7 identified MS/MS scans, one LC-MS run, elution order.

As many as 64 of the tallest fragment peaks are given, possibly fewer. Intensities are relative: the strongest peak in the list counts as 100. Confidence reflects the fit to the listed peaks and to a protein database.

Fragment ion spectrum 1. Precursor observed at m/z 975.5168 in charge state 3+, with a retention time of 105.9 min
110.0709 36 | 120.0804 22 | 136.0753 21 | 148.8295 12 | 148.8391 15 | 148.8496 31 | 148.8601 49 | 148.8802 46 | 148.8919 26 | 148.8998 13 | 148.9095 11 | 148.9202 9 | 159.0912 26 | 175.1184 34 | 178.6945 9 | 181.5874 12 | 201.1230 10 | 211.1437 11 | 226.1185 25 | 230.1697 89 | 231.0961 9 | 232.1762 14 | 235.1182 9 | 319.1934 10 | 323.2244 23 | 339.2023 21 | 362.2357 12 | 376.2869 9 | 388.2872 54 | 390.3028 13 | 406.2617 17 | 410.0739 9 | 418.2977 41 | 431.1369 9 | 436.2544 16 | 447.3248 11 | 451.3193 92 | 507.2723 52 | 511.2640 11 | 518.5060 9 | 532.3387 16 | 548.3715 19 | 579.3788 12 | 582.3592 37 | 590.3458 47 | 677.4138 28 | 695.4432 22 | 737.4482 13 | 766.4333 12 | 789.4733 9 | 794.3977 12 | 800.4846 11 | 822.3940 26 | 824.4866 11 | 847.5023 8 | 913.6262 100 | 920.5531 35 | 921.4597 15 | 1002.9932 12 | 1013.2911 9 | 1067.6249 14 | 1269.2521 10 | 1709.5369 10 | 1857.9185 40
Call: [TMTpro]-SDWEVK[TMTpro]EEMDFPQLMK[TMTpro] [almost certain, 99%]
Modified residues: a TMTpro tag on the N-terminus, a TMTpro tag on K6 and a TMTpro tag on K16 | Calculated monoisotopic mass: 2923.5281 Da | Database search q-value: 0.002 | Measured neutral mass: 2923.529 Da
Identified fragments:
110.0709 36 [none] | 120.0804 22 [immonium F] | 136.0753 21 [none] | 148.8295 12 [none] | 148.8391 15 [none] | 148.8496 31 [none] | 148.8601 49 [none] | 148.8802 46 [none] | 148.8919 26 [none] | 148.8998 13 [none] | 148.9095 11 [none] | 148.9202 9 [none] | 159.0912 26 [immonium W] | 175.1184 34 [none] | 178.6945 9 [none] | 181.5874 12 [none] | 201.1230 10 [none] | 211.1437 11 [none] | 226.1185 25 [none] | 230.1697 89 [none] | 231.0961 9 [none] | 232.1762 14 [none] | 235.1182 9 [none] | 319.1934 10 [none] | 323.2244 23 [none] | 339.2023 21 [internal PQL] | 362.2357 12 [none] | 376.2869 9 [none] | 388.2872 54 [none] | 390.3028 13 [none] | 406.2617 17 [none] | 410.0739 9 [none] | 418.2977 41 [none] | 431.1369 9 [none] | 436.2544 16 [none] | 447.3248 11 [none] | 451.3193 92 [y1] | 507.2723 52 [b2] | 511.2640 11 [none] | 518.5060 9 [none] | 532.3387 16 [none] | 548.3715 19 [none] | 579.3788 12 [none] | 582.3592 37 [y2] | 590.3458 47 [none] | 677.4138 28 [none] | 695.4432 22 [y3] | 737.4482 13 [none] | 766.4333 12 [none] | 789.4733 9 [none] | 794.3977 12 [a4] | 800.4846 11 [none] | 822.3940 26 [b4] | 824.4866 11 [none] | 847.5023 8 [internal WEVK[TMTpro]] | 913.6262 100 [none] | 920.5531 35 [y5] | 921.4597 15 [b5] | 1002.9932 12 [b11^2+] | 1013.2911 9 [none] | 1067.6249 14 [y6] | 1269.2521 10 [none] | 1709.5369 10 [none] | 1857.9185 40 [b10]

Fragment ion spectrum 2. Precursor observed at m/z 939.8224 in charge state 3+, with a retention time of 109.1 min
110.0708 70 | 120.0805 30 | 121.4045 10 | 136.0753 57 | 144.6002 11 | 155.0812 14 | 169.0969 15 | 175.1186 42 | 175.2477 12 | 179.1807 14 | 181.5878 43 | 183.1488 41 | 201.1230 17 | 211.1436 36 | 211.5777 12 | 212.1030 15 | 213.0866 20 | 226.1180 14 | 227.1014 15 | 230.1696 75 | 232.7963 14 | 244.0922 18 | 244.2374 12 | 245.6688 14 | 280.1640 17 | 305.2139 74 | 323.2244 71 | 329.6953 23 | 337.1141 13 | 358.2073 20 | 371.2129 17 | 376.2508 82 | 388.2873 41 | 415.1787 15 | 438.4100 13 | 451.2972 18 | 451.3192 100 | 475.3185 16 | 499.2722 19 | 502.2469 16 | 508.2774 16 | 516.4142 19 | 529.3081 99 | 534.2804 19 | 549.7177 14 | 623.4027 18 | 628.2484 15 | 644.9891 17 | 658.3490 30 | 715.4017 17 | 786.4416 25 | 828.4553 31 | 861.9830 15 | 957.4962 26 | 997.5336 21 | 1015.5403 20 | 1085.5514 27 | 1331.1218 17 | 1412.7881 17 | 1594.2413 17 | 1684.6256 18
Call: [TMTpro]-APQGGAQTPLYC[Carbamidomethyl]ALQEGIEPLSGR [highly likely, 90%]
Modified residues: a TMTpro tag on the N-terminus and carbamidomethylation on C12 | Calculated monoisotopic mass: 2816.4452 Da | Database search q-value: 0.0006 | Measured neutral mass: 2816.445 Da
Identified fragments:
110.0708 70 [none] | 120.0805 30 [none] | 121.4045 10 [none] | 136.0753 57 [immonium Y] | 144.6002 11 [none] | 155.0812 14 [none] | 169.0969 15 [none] | 175.1186 42 [y1] | 175.2477 12 [none] | 179.1807 14 [none] | 181.5878 43 [none] | 183.1488 41 [none] | 201.1230 17 [none] | 211.1436 36 [none] | 211.5777 12 [none] | 212.1030 15 [none] | 213.0866 20 [none] | 226.1180 14 [none] | 227.1014 15 [none] | 230.1696 75 [none] | 232.7963 14 [none] | 244.0922 18 [none] | 244.2374 12 [none] | 245.6688 14 [none] | 280.1640 17 [none] | 305.2139 74 [intact tag] | 323.2244 71 [none] | 329.6953 23 [none] | 337.1141 13 [none] | 358.2073 20 [none] | 371.2129 17 [none] | 376.2508 82 [b1] | 388.2873 41 [none] | 415.1787 15 [none] | 438.4100 13 [none] | 451.2972 18 [none] | 451.3192 100 [none] | 475.3185 16 [none] | 499.2722 19 [none] | 502.2469 16 [none] | 508.2774 16 [none] | 516.4142 19 [none] | 529.3081 99 [y5] | 534.2804 19 [y10-H2O^2+] | 549.7177 14 [none] | 623.4027 18 [none] | 628.2484 15 [none] | 644.9891 17 [none] | 658.3490 30 [y6] | 715.4017 17 [b5] | 786.4416 25 [b6] | 828.4553 31 [y8] | 861.9830 15 [none] | 957.4962 26 [y9] | 997.5336 21 [b8-H2O] | 1015.5403 20 [b8] | 1085.5514 27 [y10] | 1331.1218 17 [none] | 1412.7881 17 [none] | 1594.2413 17 [none] | 1684.6256 18 [none]

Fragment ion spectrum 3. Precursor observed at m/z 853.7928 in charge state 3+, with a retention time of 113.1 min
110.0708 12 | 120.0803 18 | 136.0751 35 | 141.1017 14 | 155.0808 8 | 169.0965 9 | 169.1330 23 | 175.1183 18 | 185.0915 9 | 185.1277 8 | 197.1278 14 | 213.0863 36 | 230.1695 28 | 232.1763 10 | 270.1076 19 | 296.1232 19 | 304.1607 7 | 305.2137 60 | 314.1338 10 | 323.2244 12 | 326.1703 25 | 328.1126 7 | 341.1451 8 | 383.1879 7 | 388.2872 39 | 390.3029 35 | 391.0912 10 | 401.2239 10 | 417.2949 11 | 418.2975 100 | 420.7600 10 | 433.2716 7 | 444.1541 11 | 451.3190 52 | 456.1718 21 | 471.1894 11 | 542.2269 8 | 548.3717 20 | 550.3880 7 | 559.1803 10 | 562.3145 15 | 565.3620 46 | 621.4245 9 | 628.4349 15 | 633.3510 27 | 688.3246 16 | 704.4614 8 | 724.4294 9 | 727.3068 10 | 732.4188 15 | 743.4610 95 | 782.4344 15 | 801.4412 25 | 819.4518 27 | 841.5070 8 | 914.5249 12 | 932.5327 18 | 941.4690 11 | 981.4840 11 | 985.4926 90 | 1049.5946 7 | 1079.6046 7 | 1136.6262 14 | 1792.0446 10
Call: [TMTpro]-QEAVSLFGPDLIPVTPASEER [almost certain, 99%]
Modified residues: a TMTpro tag on the N-terminus | Calculated monoisotopic mass: 2558.3553 Da | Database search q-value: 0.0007 | Measured neutral mass: 2558.357 Da
Identified fragments:
110.0708 12 [none] | 120.0803 18 [immonium F] | 136.0751 35 [none] | 141.1017 14 [none] | 155.0808 8 [none] | 169.0965 9 [none] | 169.1330 23 [none] | 175.1183 18 [y1] | 185.0915 9 [none] | 185.1277 8 [none] | 197.1278 14 [none] | 213.0863 36 [none] | 230.1695 28 [none] | 232.1763 10 [none] | 270.1076 19 [internal GPD] | 296.1232 19 [none] | 304.1607 7 [y2] | 305.2137 60 [intact tag] | 314.1338 10 [none] | 323.2244 12 [none] | 326.1703 25 [internal PDL] | 328.1126 7 [none] | 341.1451 8 [none] | 383.1879 7 [none] | 388.2872 39 [none] | 390.3029 35 [none] | 391.0912 10 [none] | 401.2239 10 [none] | 417.2949 11 [none] | 418.2975 100 [none] | 420.7600 10 [none] | 433.2716 7 [b1] | 444.1541 11 [none] | 451.3190 52 [none] | 456.1718 21 [none] | 471.1894 11 [none] | 542.2269 8 [none] | 548.3717 20 [none] | 550.3880 7 [none] | 559.1803 10 [none] | 562.3145 15 [b2] | 565.3620 46 [none] | 621.4245 9 [none] | 628.4349 15 [none] | 633.3510 27 [b3] | 688.3246 16 [y6] | 704.4614 8 [none] | 724.4294 9 [none] | 727.3068 10 [none] | 732.4188 15 [b4] | 743.4610 95 [none] | 782.4344 15 [none] | 801.4412 25 [b5-H2O] | 819.4518 27 [b5] | 841.5070 8 [none] | 914.5249 12 [b6-H2O] | 932.5327 18 [b6] | 941.4690 11 [none] | 981.4840 11 [none] | 985.4926 90 [y9] | 1049.5946 7 [none] | 1079.6046 7 [b7] | 1136.6262 14 [b8] | 1792.0446 10 [none]

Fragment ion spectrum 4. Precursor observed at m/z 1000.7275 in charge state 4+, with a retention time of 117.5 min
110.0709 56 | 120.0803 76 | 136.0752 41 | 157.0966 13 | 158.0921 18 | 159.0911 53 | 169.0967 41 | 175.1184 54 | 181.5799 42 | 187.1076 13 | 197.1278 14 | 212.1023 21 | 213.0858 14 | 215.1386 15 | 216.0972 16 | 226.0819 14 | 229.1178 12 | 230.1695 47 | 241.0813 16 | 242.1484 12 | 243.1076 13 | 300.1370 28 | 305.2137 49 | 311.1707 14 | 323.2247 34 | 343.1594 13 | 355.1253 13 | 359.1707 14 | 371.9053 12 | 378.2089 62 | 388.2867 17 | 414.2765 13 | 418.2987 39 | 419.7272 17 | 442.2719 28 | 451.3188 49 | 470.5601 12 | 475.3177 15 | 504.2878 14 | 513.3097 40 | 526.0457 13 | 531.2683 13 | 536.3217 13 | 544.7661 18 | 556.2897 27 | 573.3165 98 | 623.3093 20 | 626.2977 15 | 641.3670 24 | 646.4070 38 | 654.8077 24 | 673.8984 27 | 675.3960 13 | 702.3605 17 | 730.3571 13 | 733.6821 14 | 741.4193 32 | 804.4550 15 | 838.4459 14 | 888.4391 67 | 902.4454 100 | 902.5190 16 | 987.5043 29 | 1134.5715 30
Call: [TMTpro]-HAQGGM[Oxidation]WYGVDINNENIADNFQAFVWEPAMVR [highly likely, 90%]
Modified residues: a TMTpro tag on the N-terminus and oxidation on M6 | Calculated monoisotopic mass: 3998.8793 Da | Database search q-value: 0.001 | Measured neutral mass: 3998.881 Da
Identified fragments:
110.0709 56 [immonium H] | 120.0803 76 [immonium F] | 136.0752 41 [immonium Y] | 157.0966 13 [internal GV] | 158.0921 18 [y1-NH3] | 159.0911 53 [immonium W] | 169.0967 41 [internal PA] | 175.1184 54 [y1] | 181.5799 42 [none] | 187.1076 13 [none] | 197.1278 14 [none] | 212.1023 21 [none] | 213.0858 14 [none] | 215.1386 15 [none] | 216.0972 16 [none] | 226.0819 14 [none] | 229.1178 12 [internal DI] | 230.1695 47 [none] | 241.0813 16 [none] | 242.1484 12 [none] | 243.1076 13 [internal QGG] | 300.1370 28 [internal PAM] | 305.2137 49 [intact tag] | 311.1707 14 [none] | 323.2247 34 [none] | 343.1594 13 [internal DIN] | 355.1253 13 [none] | 359.1707 14 [none] | 371.9053 12 [none] | 378.2089 62 [b5^2+] | 388.2867 17 [none] | 414.2765 13 [a1] | 418.2987 39 [none] | 419.7272 17 [none] | 442.2719 28 [b1] | 451.3188 49 [none] | 470.5601 12 [none] | 475.3177 15 [none] | 504.2878 14 [none] | 513.3097 40 [b2] | 526.0457 13 [none] | 531.2683 13 [none] | 536.3217 13 [none] | 544.7661 18 [b7^2+] | 556.2897 27 [y5-NH3] | 573.3165 98 [y5] | 623.3093 20 [none] | 626.2977 15 [b8^2+] | 641.3670 24 [b3] | 646.4070 38 [none] | 654.8077 24 [b9^2+] | 673.8984 27 [none] | 675.3960 13 [none] | 702.3605 17 [y6] | 730.3571 13 [none] | 733.6821 14 [none] | 741.4193 32 [none] | 804.4550 15 [none] | 838.4459 14 [b6-CH4SO] | 888.4391 67 [y7] | 902.4454 100 [b6] | 902.5190 16 [none] | 987.5043 29 [y8] | 1134.5715 30 [y9]

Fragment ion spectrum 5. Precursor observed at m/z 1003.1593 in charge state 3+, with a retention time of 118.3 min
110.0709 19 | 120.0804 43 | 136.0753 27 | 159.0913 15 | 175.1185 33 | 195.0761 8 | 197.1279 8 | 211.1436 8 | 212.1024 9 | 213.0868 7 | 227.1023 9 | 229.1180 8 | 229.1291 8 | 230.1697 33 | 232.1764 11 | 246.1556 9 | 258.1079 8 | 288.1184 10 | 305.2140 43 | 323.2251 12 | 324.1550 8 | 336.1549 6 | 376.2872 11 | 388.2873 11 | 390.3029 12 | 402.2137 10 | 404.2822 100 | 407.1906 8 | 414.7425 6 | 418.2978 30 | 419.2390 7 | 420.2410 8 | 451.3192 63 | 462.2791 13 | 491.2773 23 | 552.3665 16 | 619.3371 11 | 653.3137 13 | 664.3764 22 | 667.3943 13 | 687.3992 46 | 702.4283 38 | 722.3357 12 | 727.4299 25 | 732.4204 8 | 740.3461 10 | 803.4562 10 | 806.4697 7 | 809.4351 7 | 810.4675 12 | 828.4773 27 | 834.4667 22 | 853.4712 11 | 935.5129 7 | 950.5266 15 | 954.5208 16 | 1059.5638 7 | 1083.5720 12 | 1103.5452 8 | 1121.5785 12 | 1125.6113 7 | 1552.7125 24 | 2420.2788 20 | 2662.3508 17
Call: [TMTpro]-GEPVFTGEVDC[Carbamidomethyl]TYFFTWDTK[TMTpro] [almost certain, 99%]
Modified residues: a TMTpro tag on the N-terminus, carbamidomethylation on C11 and a TMTpro tag on K20 | Calculated monoisotopic mass: 3006.4607 Da | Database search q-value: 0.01 | Measured neutral mass: 3006.456 Da
Identified fragments:
110.0709 19 [none] | 120.0804 43 [immonium F] | 136.0753 27 [immonium Y] | 159.0913 15 [immonium W] | 175.1185 33 [none] | 195.0761 8 [none] | 197.1279 8 [none] | 211.1436 8 [none] | 212.1024 9 [none] | 213.0868 7 [none] | 227.1023 9 [none] | 229.1180 8 [none] | 229.1291 8 [none] | 230.1697 33 [none] | 232.1764 11 [none] | 246.1556 9 [none] | 258.1079 8 [none] | 288.1184 10 [internal TGE] | 305.2140 43 [intact tag] | 323.2251 12 [none] | 324.1550 8 [none] | 336.1549 6 [none] | 376.2872 11 [none] | 388.2873 11 [none] | 390.3029 12 [none] | 402.2137 10 [none] | 404.2822 100 [none] | 407.1906 8 [none] | 414.7425 6 [none] | 418.2978 30 [none] | 419.2390 7 [none] | 420.2410 8 [none] | 451.3192 63 [y1] | 462.2791 13 [none] | 491.2773 23 [b2] | 552.3665 16 [y2] | 619.3371 11 [none] | 653.3137 13 [none] | 664.3764 22 [none] | 667.3943 13 [y3] | 687.3992 46 [b4] | 702.4283 38 [none] | 722.3357 12 [none] | 727.4299 25 [none] | 732.4204 8 [none] | 740.3461 10 [none] | 803.4562 10 [none] | 806.4697 7 [a5] | 809.4351 7 [none] | 810.4675 12 [none] | 828.4773 27 [none] | 834.4667 22 [b5] | 853.4712 11 [y4] | 935.5129 7 [b6] | 950.5266 15 [none] | 954.5208 16 [y5] | 1059.5638 7 [none] | 1083.5720 12 [y6-H2O] | 1103.5452 8 [none] | 1121.5785 12 [b8] | 1125.6113 7 [none] | 1552.7125 24 [none] | 2420.2788 20 [none] | 2662.3508 17 [none]

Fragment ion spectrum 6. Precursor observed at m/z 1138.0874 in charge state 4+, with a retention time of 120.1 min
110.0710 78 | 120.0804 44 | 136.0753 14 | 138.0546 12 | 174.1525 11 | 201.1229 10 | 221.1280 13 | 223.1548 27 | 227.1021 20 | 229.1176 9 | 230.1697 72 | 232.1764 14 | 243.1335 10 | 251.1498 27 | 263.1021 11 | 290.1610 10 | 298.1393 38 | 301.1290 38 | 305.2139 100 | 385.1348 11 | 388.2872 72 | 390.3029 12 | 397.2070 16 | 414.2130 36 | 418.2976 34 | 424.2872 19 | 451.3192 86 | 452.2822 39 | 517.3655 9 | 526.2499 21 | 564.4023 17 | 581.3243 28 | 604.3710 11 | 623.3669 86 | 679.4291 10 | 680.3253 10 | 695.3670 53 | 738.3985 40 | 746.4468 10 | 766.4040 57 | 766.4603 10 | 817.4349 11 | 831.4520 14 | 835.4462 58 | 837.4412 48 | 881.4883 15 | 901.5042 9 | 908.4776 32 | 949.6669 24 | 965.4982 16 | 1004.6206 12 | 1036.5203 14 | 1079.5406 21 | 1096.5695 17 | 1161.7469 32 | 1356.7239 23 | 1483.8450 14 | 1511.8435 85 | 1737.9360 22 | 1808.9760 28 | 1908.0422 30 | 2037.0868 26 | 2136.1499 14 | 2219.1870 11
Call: [TMTpro]-FENAAAGNK[TMTpro]PEAVEVTFADFDGVLYHISNPNGDK[TMTpro] [highly likely, 90%]
Modified residues: a TMTpro tag on the N-terminus, a TMTpro tag on K9 and a TMTpro tag on K34 | Calculated monoisotopic mass: 4548.3383 Da | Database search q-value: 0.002 | Measured neutral mass: 4548.320 Da
Identified fragments:
110.0710 78 [immonium H] | 120.0804 44 [immonium F] | 136.0753 14 [immonium Y] | 138.0546 12 [none] | 174.1525 11 [none] | 201.1229 10 [internal VT] | 221.1280 13 [none] | 223.1548 27 [internal HI-CO] | 227.1021 20 [internal PE] | 229.1176 9 [internal VE] | 230.1697 72 [none] | 232.1764 14 [none] | 243.1335 10 [none] | 251.1498 27 [internal HI] | 263.1021 11 [internal DF] | 290.1610 10 [none] | 298.1393 38 [internal PEA] | 301.1290 38 [internal YH] | 305.2139 100 [intact tag] | 385.1348 11 [none] | 388.2872 72 [none] | 390.3029 12 [none] | 397.2070 16 [internal PEAV] | 414.2130 36 [internal LYH] | 418.2976 34 [none] | 424.2872 19 [a1] | 451.3192 86 [y1] | 452.2822 39 [b1] | 517.3655 9 [none] | 526.2499 21 [internal PEAVE] | 564.4023 17 [none] | 581.3243 28 [b2] | 604.3710 11 [internal GNK[TMTpro]] | 623.3669 86 [y3] | 679.4291 10 [none] | 680.3253 10 [none] | 695.3670 53 [b3] | 738.3985 40 [none] | 746.4468 10 [none] | 766.4040 57 [b4] | 766.4603 10 [none] | 817.4349 11 [y5-NH3] | 831.4520 14 [none] | 835.4462 58 [none] | 837.4412 48 [b5] | 881.4883 15 [none] | 901.5042 9 [none] | 908.4776 32 [b6] | 949.6669 24 [none] | 965.4982 16 [b7] | 1004.6206 12 [none] | 1036.5203 14 [none] | 1079.5406 21 [b8] | 1096.5695 17 [none] | 1161.7469 32 [none] | 1356.7239 23 [none] | 1483.8450 14 [a9] | 1511.8435 85 [b9] | 1737.9360 22 [b11] | 1808.9760 28 [b12] | 1908.0422 30 [b13] | 2037.0868 26 [b14] | 2136.1499 14 [b15] | 2219.1870 11 [b16-H2O]

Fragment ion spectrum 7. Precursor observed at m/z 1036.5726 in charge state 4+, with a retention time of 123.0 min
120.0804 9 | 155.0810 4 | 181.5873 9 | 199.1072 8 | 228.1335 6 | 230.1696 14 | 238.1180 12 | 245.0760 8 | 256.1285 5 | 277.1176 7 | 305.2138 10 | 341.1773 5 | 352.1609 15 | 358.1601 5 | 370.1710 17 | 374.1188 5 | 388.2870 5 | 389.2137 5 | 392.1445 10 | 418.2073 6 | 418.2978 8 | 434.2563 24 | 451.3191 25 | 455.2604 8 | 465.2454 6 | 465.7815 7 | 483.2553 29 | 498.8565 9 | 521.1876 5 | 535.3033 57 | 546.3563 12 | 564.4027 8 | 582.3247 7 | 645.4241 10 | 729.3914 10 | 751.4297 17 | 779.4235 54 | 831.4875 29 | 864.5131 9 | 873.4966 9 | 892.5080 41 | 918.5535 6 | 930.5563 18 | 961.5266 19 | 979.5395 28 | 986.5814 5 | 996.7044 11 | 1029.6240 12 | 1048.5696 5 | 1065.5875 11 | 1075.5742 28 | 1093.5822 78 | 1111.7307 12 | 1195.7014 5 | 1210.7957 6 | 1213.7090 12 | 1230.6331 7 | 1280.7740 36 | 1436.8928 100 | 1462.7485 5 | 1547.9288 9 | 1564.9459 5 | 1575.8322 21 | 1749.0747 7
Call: [TMTpro]-ETPFLSNPGTNLVFEDEISALQPEVDK[TMTpro]LK[TMTpro] [almost certain, 99%]
Modified residues: a TMTpro tag on the N-terminus, a TMTpro tag on K27 and a TMTpro tag on K29 | Calculated monoisotopic mass: 4142.2609 Da | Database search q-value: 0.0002 | Measured neutral mass: 4142.261 Da
Identified fragments:
120.0804 9 [immonium F] | 155.0810 4 [internal PG] | 181.5873 9 [none] | 199.1072 8 [internal TP] | 228.1335 6 [internal NL] | 230.1696 14 [none] | 238.1180 12 [internal PGT-H2O] | 245.0760 8 [internal ED] | 256.1285 5 [internal PGT] | 277.1176 7 [internal FE] | 305.2138 10 [intact tag] | 341.1773 5 [none] | 352.1609 15 [none] | 358.1601 5 [internal DEI] | 370.1710 17 [internal NPGT] | 374.1188 5 [internal EDE] | 388.2870 5 [none] | 389.2137 5 [none] | 392.1445 10 [internal FED] | 418.2073 6 [none] | 418.2978 8 [none] | 434.2563 24 [b1] | 451.3191 25 [y1] | 455.2604 8 [none] | 465.2454 6 [none] | 465.7815 7 [none] | 483.2553 29 [internal PGTNL] | 498.8565 9 [y3^2+] | 521.1876 5 [internal FEDE] | 535.3033 57 [b2] | 546.3563 12 [none] | 564.4027 8 [y2] | 582.3247 7 [internal PGTNLV] | 645.4241 10 [none] | 729.3914 10 [none] | 751.4297 17 [a4] | 779.4235 54 [b4] | 831.4875 29 [none] | 864.5131 9 [a5] | 873.4966 9 [internal PEVDK[TMTpro]] | 892.5080 41 [b5] | 918.5535 6 [y11^2+] | 930.5563 18 [none] | 961.5266 19 [b6-H2O] | 979.5395 28 [b6] | 986.5814 5 [internal PEVDK[TMTpro]L] | 996.7044 11 [y3] | 1029.6240 12 [none] | 1048.5696 5 [none] | 1065.5875 11 [a7] | 1075.5742 28 [b7-H2O] | 1093.5822 78 [b7] | 1111.7307 12 [y4] | 1195.7014 5 [none] | 1210.7957 6 [y5] | 1213.7090 12 [none] | 1230.6331 7 [b9-NH3] | 1280.7740 36 [none] | 1436.8928 100 [y7] | 1462.7485 5 [b11] | 1547.9288 9 [y8-NH3] | 1564.9459 5 [y8] | 1575.8322 21 [b12] | 1749.0747 7 [y10]

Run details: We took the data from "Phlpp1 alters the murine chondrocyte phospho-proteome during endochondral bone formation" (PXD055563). Taxon: Mus musculus. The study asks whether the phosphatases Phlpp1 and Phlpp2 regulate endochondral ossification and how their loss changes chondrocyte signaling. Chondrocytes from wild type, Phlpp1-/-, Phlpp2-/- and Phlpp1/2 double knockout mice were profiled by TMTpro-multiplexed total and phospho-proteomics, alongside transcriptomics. Sample conditions: material: chondrocytes; extract: total protein (unenriched); fraction: 03. Protease used: trypsin. Acquisition was done on Orbitrap Fusion Lumos.